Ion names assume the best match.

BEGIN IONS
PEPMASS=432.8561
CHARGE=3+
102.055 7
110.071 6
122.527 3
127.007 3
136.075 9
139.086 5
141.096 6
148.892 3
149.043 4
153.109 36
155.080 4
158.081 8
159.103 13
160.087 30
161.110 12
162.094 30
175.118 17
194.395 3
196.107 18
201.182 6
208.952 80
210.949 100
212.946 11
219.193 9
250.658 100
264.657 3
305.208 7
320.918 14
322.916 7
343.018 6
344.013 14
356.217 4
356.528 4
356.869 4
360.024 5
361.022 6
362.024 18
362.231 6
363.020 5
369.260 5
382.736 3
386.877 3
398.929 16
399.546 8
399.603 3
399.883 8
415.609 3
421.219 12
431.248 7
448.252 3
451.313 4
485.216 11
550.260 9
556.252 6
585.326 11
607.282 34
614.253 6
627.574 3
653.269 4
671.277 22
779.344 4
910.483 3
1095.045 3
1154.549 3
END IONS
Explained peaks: 175.118 (y1) | 485.216 (y3) | 614.253 (y4) | 671.277 (y5) | 362.231 (b1) | 421.219 (y3-CH4SO) | 550.260 (y4-CH4SO) | 607.282 (y5-CH4SO) | 653.269 (y5-H2O) | 431.248 (b2-H3PO4) | 585.326 (b4-H3PO4) | 102.055 (imm(E)) | 136.075 (imm(Y)) | 305.208 (tag ion)
Candidate: [iTRAQ8plex]-GS[Phospho]PGEYM[Oxidation]R
Posterior probability: 0.90
Mass error: -4.6 ppm; Matched intensity: 20%; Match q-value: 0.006; Order not shown by the fragments: S2-P3, Y6-M7

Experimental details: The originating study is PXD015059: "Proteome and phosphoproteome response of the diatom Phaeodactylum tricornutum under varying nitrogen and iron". The biological material was derived from Phaeodactylum tricornutum. Sample details: material: cells. The protease used was trypsin. Instrument | LTQ Orbitrap Velos.